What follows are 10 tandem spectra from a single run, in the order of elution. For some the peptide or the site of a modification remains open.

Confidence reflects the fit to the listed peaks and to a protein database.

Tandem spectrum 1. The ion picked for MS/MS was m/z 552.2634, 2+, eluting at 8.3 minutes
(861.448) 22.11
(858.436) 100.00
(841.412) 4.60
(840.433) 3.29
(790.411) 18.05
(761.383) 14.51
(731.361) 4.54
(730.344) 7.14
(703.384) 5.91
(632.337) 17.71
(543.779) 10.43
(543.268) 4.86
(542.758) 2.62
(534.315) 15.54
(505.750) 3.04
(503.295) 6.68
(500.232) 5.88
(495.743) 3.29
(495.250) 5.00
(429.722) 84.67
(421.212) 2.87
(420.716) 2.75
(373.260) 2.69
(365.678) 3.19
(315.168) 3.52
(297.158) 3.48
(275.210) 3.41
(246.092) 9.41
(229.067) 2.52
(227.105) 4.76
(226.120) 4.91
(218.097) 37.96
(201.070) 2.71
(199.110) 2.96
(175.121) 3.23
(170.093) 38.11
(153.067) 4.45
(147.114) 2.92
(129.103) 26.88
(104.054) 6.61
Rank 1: NMPEEAREK [99%]
Calculated monoisotopic mass: 1102.5077 Da
Order taken from the database: N1-M2, A6-E8
Fragment matches:
mz,ion
147.114,y1
503.295,y4
632.337,y5
761.383,y6
858.436,y7
429.722,y7^2+
246.092,b2
129.103,y1-H2O
840.433,y7-H2O
841.412,y7-NH3
420.716,y7-H2O^2+
421.212,y7-NH3^2+
229.067,b2-NH3
218.097,a2
199.110,int PE-CO
227.105,int PE
104.054,immonium M

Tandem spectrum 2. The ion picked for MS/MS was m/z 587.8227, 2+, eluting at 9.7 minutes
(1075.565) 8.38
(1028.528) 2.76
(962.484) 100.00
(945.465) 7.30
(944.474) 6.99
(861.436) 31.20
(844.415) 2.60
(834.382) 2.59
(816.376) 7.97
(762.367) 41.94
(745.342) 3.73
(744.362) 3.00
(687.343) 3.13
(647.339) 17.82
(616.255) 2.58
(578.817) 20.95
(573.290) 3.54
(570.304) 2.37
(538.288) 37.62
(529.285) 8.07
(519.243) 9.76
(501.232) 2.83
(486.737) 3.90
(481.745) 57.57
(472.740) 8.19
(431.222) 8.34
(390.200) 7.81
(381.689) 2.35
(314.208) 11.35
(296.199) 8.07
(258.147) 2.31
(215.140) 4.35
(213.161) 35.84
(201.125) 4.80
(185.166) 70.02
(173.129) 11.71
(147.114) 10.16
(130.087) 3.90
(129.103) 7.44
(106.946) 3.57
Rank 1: VLTVDKENEK [99%]
Calculated monoisotopic mass: 1173.6241 Da
Order taken from the database: N8-E9
Fragment matches:
mz,ion
147.114,y1
390.200,y3
519.243,y4
647.339,y5
762.367,y6
381.689,y6^2+
861.436,y7
431.222,y7^2+
962.484,y8
481.745,y8^2+
1075.565,y9
538.288,y9^2+
213.161,b2
314.208,b3
1028.528,b9
129.103,y1-H2O
130.087,y1-NH3
258.147,y2-H2O
501.232,y4-H2O
744.362,y6-H2O
745.342,y6-NH3
844.415,y7-NH3
944.474,y8-H2O
945.465,y8-NH3
472.740,y8-H2O^2+
529.285,y9-H2O^2+
296.199,b3-H2O
185.166,a2
578.817,parent-H2O^2+
173.129,int TV-CO
201.125,int TV
215.140,int LT

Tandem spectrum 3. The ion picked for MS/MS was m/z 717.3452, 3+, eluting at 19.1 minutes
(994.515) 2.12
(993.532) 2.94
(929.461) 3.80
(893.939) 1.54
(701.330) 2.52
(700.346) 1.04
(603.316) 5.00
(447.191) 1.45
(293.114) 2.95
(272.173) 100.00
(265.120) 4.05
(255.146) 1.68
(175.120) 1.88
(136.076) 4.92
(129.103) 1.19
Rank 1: YEASGGFDMAKPTVAHGHFK [60%]
Fragment matches:
mz,ion
993.532,y9
893.939,y17^2+
929.461,y18^2+
293.114,b2
129.103,y1-H2O
265.120,a2
136.076,immonium Y

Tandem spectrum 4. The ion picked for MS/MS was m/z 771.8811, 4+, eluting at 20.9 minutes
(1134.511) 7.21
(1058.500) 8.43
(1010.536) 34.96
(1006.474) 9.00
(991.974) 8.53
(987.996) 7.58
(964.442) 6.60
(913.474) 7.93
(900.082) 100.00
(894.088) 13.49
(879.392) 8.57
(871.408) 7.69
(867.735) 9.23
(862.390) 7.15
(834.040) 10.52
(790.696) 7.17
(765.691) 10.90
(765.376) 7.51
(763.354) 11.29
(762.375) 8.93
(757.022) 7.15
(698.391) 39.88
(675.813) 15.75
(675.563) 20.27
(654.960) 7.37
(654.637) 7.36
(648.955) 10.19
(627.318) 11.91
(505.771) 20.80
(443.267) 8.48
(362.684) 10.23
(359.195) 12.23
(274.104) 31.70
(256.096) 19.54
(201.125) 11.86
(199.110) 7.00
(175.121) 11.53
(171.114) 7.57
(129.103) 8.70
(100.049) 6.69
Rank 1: AAPAASSAPAAASSPSYSGSNLSAPSQPSAPAGAK [60%]
Fragment matches:
mz,ion
443.267,y5
698.391,y8
913.474,y10
1010.536,y11
505.771,y11^2+
627.318,b8
129.103,y1-H2O
201.125,y2-NH3

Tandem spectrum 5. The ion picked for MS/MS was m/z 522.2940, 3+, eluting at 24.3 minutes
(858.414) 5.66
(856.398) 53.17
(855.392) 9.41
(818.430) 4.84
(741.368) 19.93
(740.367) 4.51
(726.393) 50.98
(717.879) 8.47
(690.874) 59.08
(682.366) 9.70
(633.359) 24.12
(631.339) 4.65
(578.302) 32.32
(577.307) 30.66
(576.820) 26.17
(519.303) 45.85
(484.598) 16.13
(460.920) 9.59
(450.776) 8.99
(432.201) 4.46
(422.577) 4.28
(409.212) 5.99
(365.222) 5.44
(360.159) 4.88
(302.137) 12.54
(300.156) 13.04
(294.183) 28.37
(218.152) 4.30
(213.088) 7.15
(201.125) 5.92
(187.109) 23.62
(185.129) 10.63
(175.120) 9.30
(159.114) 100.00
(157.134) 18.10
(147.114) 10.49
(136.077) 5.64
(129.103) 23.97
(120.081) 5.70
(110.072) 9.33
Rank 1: LADIDHLTGLANRR [99%]
Calculated monoisotopic mass: 1563.8481 Da
Order taken from the database: L7-R13
Fragment matches:
mz,ion
175.120,y1
450.776,y8^2+
519.303,y9^2+
576.820,y10^2+
633.359,y11^2+
422.577,y11^3+
690.874,y12^2+
460.920,y12^3+
726.393,y13^2+
484.598,y13^3+
185.129,b2
300.156,b3
682.366,y12-NH3^2+
717.879,y13-NH3^2+
157.134,a2
110.072,immonium H
Likely also present: SVDYPDFAK, charge 2, m/z 521.25; its peaks: y1 147.114, b2 187.109, y2 218.152, b3 302.137, y3 365.222, y6 740.367, y7 855.392

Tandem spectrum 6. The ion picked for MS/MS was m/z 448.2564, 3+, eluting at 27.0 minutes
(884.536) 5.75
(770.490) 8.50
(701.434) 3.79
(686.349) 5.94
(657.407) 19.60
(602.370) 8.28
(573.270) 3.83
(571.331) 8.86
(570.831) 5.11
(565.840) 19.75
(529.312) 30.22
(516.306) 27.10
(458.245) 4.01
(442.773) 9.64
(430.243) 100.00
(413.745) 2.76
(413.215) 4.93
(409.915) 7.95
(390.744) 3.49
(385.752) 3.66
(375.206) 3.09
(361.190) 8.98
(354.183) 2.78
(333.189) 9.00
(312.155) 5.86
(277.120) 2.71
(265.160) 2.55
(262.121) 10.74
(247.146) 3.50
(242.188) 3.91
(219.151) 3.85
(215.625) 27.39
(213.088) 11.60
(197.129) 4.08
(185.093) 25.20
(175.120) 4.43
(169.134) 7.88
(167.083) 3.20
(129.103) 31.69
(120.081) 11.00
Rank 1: DPVFNLKVPASR [99%]
Calculated monoisotopic mass: 1341.7405 Da
Order taken from the database: A10-S11
Fragment matches:
mz,ion
175.120,y1
333.189,y3
430.243,y4
215.625,y4^2+
529.312,y5
265.160,y5^2+
657.407,y6
770.490,y7
385.752,y7^2+
884.536,y8
442.773,y8^2+
516.306,y9^2+
565.840,y10^2+
409.915,y11^3+
213.088,b2
312.155,b3
573.270,b5
686.349,b6
413.215,y4-NH3
185.093,a2
169.134,int PV-CO
197.129,int PV
219.151,int VF-CO
242.188,int LK
247.146,int VF
262.121,int FN
361.190,int VFN
375.206,int FNL
458.245,int PVFN
120.081,immonium F

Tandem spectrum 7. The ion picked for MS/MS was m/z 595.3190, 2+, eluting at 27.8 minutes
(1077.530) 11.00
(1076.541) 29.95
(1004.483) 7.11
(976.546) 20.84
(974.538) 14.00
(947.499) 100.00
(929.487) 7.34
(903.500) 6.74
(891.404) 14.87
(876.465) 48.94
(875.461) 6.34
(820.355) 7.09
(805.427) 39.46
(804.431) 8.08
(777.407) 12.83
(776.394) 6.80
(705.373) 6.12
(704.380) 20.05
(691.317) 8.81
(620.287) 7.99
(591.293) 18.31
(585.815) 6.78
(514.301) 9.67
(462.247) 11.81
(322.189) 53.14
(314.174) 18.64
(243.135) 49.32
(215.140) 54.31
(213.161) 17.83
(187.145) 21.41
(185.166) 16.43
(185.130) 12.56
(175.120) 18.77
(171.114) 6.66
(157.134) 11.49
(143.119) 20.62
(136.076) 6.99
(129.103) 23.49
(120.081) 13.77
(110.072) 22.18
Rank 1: IEAATLETWR [99%]
Calculated monoisotopic mass: 1188.6139 Da
Order taken from the database: T8-W9
Fragment matches:
mz,ion
175.120,y1
462.247,y3
591.293,y4
704.380,y5
805.427,y6
876.465,y7
947.499,y8
1076.541,y9
243.135,b2
314.174,b3
929.487,y8-H2O
215.140,a2

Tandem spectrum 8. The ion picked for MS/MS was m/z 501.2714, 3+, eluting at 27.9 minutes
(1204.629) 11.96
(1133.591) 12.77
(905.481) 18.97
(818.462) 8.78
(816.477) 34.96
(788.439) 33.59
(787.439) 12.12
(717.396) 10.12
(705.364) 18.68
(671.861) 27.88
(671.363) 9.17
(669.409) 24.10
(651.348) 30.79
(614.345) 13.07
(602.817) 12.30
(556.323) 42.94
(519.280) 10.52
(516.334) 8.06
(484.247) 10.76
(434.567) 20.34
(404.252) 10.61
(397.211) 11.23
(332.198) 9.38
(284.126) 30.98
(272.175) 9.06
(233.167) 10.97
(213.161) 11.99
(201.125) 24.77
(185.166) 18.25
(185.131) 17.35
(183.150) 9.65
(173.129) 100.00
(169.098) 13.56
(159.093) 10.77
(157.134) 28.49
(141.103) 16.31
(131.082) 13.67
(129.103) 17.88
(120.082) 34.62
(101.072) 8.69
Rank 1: TVPADLSLWDKEK [99%]
Calculated monoisotopic mass: 1500.7824 Da
Order taken from the database: T1-V2, S7-L8, K11-K13
Fragment matches:
mz,ion
404.252,y3
519.280,y4
705.364,y5
905.481,y7
1133.591,y9
1204.629,y10
602.817,y10^2+
651.348,y11^2+
434.567,y11^3+
201.125,b2
484.247,b5
129.103,y1-H2O
173.129,a2
284.126,int PAD
397.211,int PADL
159.093,immonium W

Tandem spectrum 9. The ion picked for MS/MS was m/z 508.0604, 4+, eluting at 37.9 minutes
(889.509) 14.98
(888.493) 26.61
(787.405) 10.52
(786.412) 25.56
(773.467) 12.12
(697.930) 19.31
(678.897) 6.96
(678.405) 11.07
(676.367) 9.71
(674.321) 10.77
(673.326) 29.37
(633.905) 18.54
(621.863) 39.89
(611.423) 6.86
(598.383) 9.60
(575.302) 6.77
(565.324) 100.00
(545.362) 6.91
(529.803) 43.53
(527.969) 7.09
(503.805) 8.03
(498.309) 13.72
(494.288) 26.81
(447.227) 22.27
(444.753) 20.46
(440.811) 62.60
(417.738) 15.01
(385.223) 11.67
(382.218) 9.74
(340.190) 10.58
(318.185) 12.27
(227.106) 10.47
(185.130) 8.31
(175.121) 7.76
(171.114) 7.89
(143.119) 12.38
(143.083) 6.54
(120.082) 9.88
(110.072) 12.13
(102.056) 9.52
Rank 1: RLDLHQAISDLRPLLIR [99%]
Calculated monoisotopic mass: 2028.1956 Da
Order taken from the database: R1-D3, I8-D10, L11-R12, P13-I16
Fragment matches:
mz,ion
175.121,y1
611.423,y5
440.811,y7^2+
598.383,y10^2+
633.905,y11^2+
697.930,y12^2+
385.223,b3
498.309,b4
318.185,b5^2+
382.218,b6^2+
417.738,b7^2+
575.302,b10^2+
503.805,parent-NH3^4+
110.072,immonium H

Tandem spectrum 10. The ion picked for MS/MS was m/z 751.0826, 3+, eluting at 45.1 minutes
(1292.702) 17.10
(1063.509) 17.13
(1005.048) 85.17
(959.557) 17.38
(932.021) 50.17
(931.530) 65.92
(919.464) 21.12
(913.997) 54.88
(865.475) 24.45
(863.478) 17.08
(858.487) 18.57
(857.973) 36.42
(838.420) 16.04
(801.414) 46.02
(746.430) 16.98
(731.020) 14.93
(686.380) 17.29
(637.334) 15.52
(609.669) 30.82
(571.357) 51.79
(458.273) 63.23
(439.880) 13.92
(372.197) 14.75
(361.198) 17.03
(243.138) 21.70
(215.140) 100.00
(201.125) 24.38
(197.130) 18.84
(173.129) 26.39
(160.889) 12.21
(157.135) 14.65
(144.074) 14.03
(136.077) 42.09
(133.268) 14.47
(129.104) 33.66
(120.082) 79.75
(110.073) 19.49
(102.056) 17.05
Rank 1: EIFFTLRPVYALDDLPVSR [90%]
Calculated monoisotopic mass: 2250.2049 Da
Order taken from the database: E1-I2, T5-L12, P16-R19
Fragment matches:
mz,ion
458.273,y4
571.357,y5
686.380,y6
801.414,y7
857.973,y15^2+
931.530,y16^2+
1005.048,y17^2+
243.138,b2
372.197,b3-H2O
102.056,a1
215.140,a2
197.130,int PV
120.082,immonium F
136.077,immonium Y

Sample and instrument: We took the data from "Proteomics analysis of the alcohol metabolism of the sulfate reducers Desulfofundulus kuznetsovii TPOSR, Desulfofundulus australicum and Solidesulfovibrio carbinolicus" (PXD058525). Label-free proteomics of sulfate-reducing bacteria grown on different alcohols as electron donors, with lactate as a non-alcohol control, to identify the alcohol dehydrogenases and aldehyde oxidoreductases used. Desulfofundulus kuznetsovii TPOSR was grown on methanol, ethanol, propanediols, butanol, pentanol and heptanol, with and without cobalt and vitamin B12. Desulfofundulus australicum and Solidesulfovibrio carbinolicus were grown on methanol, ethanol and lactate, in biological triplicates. Recorded for this sample: material: cells; genotype: wild type; treatment: electron donor: methanol; dose: 20 mM; medium: sulfate basal medium with cobalt and vitamin B12; time: mid-exponential phase. enzyme=trypsin. Tandem mass spectra were obtained on Orbitrap Exploris 480 by means of HCD fragmentation.